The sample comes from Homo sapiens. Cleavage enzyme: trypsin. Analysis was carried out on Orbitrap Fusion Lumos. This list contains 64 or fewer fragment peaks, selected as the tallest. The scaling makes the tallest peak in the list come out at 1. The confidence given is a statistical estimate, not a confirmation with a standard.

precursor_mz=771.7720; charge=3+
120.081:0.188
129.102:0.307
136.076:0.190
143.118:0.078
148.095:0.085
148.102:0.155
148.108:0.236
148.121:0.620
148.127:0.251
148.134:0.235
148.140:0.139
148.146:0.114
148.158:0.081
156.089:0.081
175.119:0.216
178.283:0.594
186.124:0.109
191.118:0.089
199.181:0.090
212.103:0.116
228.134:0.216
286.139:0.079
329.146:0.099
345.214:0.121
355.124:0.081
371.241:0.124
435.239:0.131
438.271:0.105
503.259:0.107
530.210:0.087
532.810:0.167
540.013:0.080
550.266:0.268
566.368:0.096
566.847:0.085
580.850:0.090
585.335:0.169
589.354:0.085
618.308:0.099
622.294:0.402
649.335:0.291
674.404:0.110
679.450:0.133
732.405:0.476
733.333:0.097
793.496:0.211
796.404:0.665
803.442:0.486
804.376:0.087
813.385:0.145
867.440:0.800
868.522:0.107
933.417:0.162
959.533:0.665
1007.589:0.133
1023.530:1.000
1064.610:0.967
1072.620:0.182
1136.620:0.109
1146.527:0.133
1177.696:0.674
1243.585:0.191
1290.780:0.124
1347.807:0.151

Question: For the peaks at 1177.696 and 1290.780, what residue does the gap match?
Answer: Gap 113.084: leucine or isoleucine (L/I), residue mass 113.084.

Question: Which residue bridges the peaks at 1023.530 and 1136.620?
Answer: Here the gap is 113.090, a match for leucine or isoleucine (L/I) with its residue mass of 113.084.

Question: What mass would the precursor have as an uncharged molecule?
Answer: First m/z − 1.00728, then × 3: 2312.294 Da.

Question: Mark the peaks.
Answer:
  175.119 y1 +R
  435.239 y3 +M(+15.99)L
  550.266 y4 +D
  649.335 y5 +V
  796.404 y6 +F
  867.440 y7 +A
  1023.530 y9 +GV
  1136.620 y10 +I
  566.368 b5
  679.450 b6 +L
  793.496 b7 +N
  1007.589 b9 +VD
  1064.610 b10 +G
  532.810 b10 2+
  1177.696 b11 +L
  589.354 b11 2+
  1290.780 b12 +I
  1347.807 b13 +G
  674.404 b13 2+
  371.241 y3-CH4SO
  585.335 y5-CH4SO
  732.405 y6-CH4SO
  803.442 y7-CH4SO
  959.533 y9-CH4SO
  503.259 y9-H2O 2+
  1072.620 y10-CH4SO
  438.271 b8-NH3 2+
  212.103 internal-PN
  228.134 internal-NL
  286.139 internal-DGL
  329.146 internal-NVD
  120.081 imm. F

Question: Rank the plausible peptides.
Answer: KPNLILNVDGLIGVAFVDM(+15.99)LR 0.99